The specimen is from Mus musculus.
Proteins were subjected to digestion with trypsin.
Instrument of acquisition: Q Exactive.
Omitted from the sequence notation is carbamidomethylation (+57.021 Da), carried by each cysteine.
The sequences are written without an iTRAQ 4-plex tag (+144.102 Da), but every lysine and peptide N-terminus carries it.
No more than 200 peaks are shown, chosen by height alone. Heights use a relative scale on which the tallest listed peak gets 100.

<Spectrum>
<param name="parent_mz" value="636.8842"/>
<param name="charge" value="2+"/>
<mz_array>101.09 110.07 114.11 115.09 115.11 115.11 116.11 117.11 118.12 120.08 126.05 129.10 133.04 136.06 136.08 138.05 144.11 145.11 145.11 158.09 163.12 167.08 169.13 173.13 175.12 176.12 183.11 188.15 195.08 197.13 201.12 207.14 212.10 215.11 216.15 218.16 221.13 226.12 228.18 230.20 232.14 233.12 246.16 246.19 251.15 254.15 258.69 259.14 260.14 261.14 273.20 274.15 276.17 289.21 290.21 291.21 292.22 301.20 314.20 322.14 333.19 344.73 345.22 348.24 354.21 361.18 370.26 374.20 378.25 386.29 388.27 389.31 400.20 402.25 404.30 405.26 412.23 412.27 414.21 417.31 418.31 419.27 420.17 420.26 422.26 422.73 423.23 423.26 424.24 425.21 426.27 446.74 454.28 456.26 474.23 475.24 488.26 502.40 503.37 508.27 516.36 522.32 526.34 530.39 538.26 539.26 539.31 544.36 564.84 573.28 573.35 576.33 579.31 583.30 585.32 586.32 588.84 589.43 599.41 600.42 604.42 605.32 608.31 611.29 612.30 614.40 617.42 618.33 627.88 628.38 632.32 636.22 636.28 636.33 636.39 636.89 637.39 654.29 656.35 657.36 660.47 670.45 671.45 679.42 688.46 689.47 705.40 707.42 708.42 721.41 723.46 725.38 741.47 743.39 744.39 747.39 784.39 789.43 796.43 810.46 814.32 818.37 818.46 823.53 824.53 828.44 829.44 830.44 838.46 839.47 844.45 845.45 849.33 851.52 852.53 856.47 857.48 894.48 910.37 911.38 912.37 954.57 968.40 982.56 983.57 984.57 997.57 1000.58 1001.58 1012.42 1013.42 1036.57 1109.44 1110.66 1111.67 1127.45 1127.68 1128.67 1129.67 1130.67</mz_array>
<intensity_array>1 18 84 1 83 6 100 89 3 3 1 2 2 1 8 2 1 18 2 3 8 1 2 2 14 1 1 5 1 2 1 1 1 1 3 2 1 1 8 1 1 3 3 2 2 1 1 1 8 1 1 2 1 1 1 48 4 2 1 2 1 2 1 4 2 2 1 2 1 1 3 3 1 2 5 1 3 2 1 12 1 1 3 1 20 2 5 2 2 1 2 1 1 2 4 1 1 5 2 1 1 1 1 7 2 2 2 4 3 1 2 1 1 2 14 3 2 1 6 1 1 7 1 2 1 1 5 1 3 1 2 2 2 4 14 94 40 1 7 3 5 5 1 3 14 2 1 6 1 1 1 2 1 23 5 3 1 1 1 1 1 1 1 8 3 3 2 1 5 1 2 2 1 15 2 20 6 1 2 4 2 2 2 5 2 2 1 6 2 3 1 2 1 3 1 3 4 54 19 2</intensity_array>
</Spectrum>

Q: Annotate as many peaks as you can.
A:
m/z 291.21: y1+
m/z 422.26: y2+
m/z 585.32: y3+
m/z 656.35: y4+
m/z 743.39: y5+
m/z 856.47: y6+
m/z 417.31: b1+
m/z 530.39: b2+
m/z 617.42: b3+
m/z 688.46: b4+
m/z 344.73: b4++
m/z 851.52: b5+
m/z 426.27: b5++
m/z 982.56: b6+
m/z 273.20: y1-H2O+
m/z 725.38: y5-H2O+
m/z 838.46: y6-H2O+
m/z 599.41: b3-H2O+
m/z 670.45: b4-H2O+
m/z 389.31: a1+
m/z 502.40: a2+
m/z 589.43: a3+
m/z 660.47: a4+
m/z 823.53: a5+
m/z 954.57: a6+
m/z 627.88: precursor-H2O++
m/z 636.89: precursor++
m/z 173.13: int(IS-CO)
m/z 183.11: int(IS-H2O)
m/z 201.12: int(IS)
m/z 322.14: int(SAY)
m/z 136.08: Imm-Y
m/z 145.11: whole tag
m/z 114.11: reporter ion
m/z 115.11: reporter ion
m/z 115.11: reporter ion
m/z 116.11: reporter ion
m/z 117.11: reporter ion
m/z 118.12: reporter ion isotope
m/z 292.22: y1+ isotope
m/z 418.31: b1+ isotope
m/z 423.26: y2+ isotope
m/z 586.32: y3+ isotope
m/z 600.42: b3-H2O+ isotope
m/z 628.38: precursor-H2O++ isotope
m/z 637.39: precursor++ isotope
m/z 657.36: y4+ isotope
m/z 671.45: b4-H2O+ isotope
m/z 689.47: b4+ isotope
m/z 744.39: y5+ isotope
m/z 824.53: a5+ isotope
m/z 839.47: y6-H2O+ isotope
m/z 852.53: b5+ isotope
m/z 857.48: y6+ isotope
m/z 983.57: b6+ isotope
m/z 984.57: b6+ 2nd isotope

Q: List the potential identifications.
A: KISAYMK
ID confidence: highly likely, 90%

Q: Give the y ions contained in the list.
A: y1, y2, y3, y4, y5 and y6.